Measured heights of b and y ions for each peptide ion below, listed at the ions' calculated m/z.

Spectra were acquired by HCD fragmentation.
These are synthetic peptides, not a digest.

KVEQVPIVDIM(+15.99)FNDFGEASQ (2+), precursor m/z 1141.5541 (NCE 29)
147.076 14 y1
228.171 4 b2
234.108 13 y2
305.146 10 y3
357.213 3 b3
434.188 3 y4
485.272 6 b4
491.210 7 y5
561.332 2 b10^2
584.340 100 b5
634.850 4 b11^2
638.278 8 y6
681.393 4 b6
708.384 4 b12^2
794.477 30 b7
822.919 7 b14^2
867.348 4 y8
893.545 42 b8
989.485 6 b17^2
1008.572 16 b9
1014.416 3 y9
1025.004 5 b18^2
1121.656 17 b10
1161.452 4 y10
1268.692 9 b11
1415.760 4 b12
1529.803 3 b13

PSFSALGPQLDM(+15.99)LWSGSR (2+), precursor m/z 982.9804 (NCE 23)
175.119 6 y1
185.092 2 b2
262.151 4 y2
319.172 12 y3
332.160 8 b3
406.204 31 y4
419.193 13 b4
490.230 36 b5
592.284 19 y5
603.314 100 b6
653.316 4 y11^2
660.335 46 b7
705.368 5 y6
738.369 6 y13^2
773.888 2 y14^2
817.404 5 y15^2
852.403 18 y7
885.446 7 b9
890.938 20 y16^2
934.454 4 y17^2
967.430 23 y8
998.531 15 b10
1080.514 10 y9
1113.557 14 b11
1260.593 4 b12
1305.626 63 y11
1362.647 90 y12
1373.677 6 b13
1475.731 22 y13
1559.756 5 b14
1633.800 2 y15

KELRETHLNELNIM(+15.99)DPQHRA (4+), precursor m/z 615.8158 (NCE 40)
192.111 2 y3^2
246.156 9 y2
258.145 2 b2
304.667 22 y5^2
374.540 1 b9^3
383.215 21 y3
417.554 3 b10^3
435.698 2 y7^2
447.743 20 b7^2
493.263 2 b12^3
504.285 13 b8^2
511.274 16 y4
527.330 2 b4
561.307 21 b9^2
608.326 100 y5
618.312 4 b15^3
625.828 36 b10^2
656.373 4 b5
682.370 16 b11^2
723.353 10 y6
727.346 2 y12^2
739.392 26 b12^2
757.420 3 b6
795.934 3 b13^2
870.389 4 y7
894.479 9 b7
1007.563 5 b8

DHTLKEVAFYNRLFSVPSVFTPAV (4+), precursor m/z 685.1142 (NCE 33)
118.086 12 y1
189.123 14 y2
199.111 4 b5^3
253.093 23 b2
286.176 100 y3
354.141 13 b3
387.224 8 y4
412.219 3 b7^2
447.738 6 b8^2
467.225 8 b4
607.981 9 b15^3
724.362 5 b6
794.418 8 b13^2
823.431 6 b7
867.952 13 b14^2
911.468 35 b15^2
961.002 61 b16^2
1053.044 24 b18^2
1102.579 16 b19^2

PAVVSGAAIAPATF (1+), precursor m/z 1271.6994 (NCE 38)
166.086 2 y1
169.097 79 b2
267.134 9 y2
268.166 100 b3
338.171 1 y3
367.234 28 b4
435.224 7 y4
454.266 11 b5
506.261 2 y5
511.287 9 b6
582.325 20 b7
653.362 18 b8
766.446 1 b9

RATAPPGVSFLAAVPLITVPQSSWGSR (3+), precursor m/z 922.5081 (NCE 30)
175.119 15 y1
319.172 3 y3
375.716 3 b8^2
400.230 7 b4
419.233 9 b9^2
452.717 3 y8^2
492.767 16 b10^2
549.309 53 b11^2
584.827 63 b12^2
620.346 43 b13^2
669.880 19 b14^2
679.316 3 y6
714.386 4 y13^2
750.426 15 b8
837.458 13 b9
904.427 100 y8
984.526 18 b10
1003.496 20 y9
1104.543 36 y10
1217.627 13 y11
1239.684 22 b13
1338.753 40 b14
1427.764 93 y13

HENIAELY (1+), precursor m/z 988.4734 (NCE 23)
267.109 7 b2
381.152 7 b3
494.236 27 b4
565.273 29 b5
694.315 50 b6
722.372 7 y6
807.400 100 b7
851.415 2 y7

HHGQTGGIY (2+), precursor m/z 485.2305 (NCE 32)
182.081 65 y1
275.125 34 b2
281.130 2 b5^2
295.165 7 y2
309.641 9 b6^2
332.147 2 b3
338.152 17 b7^2
460.205 10 b4
561.253 4 b5
618.274 8 b6
675.296 100 b7
788.380 29 b8

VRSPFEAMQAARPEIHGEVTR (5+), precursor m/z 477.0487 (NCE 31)
172.108 6 b3^2
175.119 12 y1
220.634 12 b4^2
256.177 13 b2
276.167 3 y2
294.169 4 b5^2
343.209 53 b3
349.683 46 y6^2
358.690 8 b6^2
375.235 8 y3
394.208 4 b7^2
406.225 17 y7^2
422.230 8 y11^3
440.262 10 b4
445.909 32 y12^3
488.595 46 y13^3
504.278 9 y4
519.272 11 y9^2
532.275 65 y14^3
555.955 62 y15^3
561.299 70 y5
587.330 72 b5
597.323 13 y10^2
598.969 17 y16^3
632.841 36 y11^2
668.360 100 y12^2
698.358 15 y6
716.373 36 b6
732.389 88 y13^2
787.410 15 b7
797.910 16 y14^2
833.428 10 y15^2
1037.537 5 y9

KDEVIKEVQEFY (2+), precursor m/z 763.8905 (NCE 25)
182.081 18 y1
244.129 12 b2
329.150 38 y2
373.172 7 b3
458.192 5 y3
472.240 18 b4
585.324 56 b5
586.251 11 y4
599.819 44 b10^2
673.354 100 b11^2
685.319 5 y5
713.419 13 b6
842.462 8 b7
941.530 25 b8
942.457 25 y7
1055.541 19 y8
1069.589 19 b9
1154.609 4 y9
1198.631 23 b10
1398.679 8 y11